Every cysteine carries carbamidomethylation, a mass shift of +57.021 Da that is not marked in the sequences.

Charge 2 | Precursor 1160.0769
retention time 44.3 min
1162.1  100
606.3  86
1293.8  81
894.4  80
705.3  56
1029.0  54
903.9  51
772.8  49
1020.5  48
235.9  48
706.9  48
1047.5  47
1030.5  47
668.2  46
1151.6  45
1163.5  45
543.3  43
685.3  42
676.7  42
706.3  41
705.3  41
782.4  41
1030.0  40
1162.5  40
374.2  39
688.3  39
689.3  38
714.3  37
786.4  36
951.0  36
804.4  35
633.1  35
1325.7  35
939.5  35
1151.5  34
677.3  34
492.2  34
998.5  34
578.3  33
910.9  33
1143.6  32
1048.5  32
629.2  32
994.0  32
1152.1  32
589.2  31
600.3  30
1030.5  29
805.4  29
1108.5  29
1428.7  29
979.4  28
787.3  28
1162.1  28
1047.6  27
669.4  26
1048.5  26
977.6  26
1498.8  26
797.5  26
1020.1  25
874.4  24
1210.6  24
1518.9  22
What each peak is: 374.2 y(3); 1428.7 y(12); 994.0 y(18) 2+; 1029.0 y(19) 2+; 492.2 b(5); 606.3 b(6); 705.3 b(7); 804.4 b(8); 1047.5 b(11); 1210.6 b(12); 600.3 y(5)-NH3; 979.4 y(8)-NH3; 1498.8 y(13)-NH3; 1020.1 y(19)-H2O 2+; 589.2 b(6)-NH3; 688.3 b(7)-NH3; 786.4 b(8)-H2O; 874.4 b(9)-NH3; 1030.5 b(11)-NH3; 578.3 a(6); 677.3 a(7) or y(11)-H2O 2+
ID: YVAGTNVVSGVYLSEYENNIK
Probability correct: 99%
Mods: none; Calculated monoisotopic mass: 2318.1430 Da; Precursor mass error: -1.6 ppm; Intensity explained: 31%; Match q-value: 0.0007; Source protein: methylmalonyl-CoA mutase (MCM, B7XBM0); Precursor neutral mass: 2318.139 Da

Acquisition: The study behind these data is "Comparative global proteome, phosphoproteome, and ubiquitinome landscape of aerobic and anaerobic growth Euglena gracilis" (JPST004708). Species of origin: Euglena gracilis. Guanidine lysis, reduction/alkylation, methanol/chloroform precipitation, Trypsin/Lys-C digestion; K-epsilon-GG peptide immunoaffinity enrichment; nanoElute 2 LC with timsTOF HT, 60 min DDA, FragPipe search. Protease used: trypsin. MS2 resolution: low (0.5 m/z tolerance).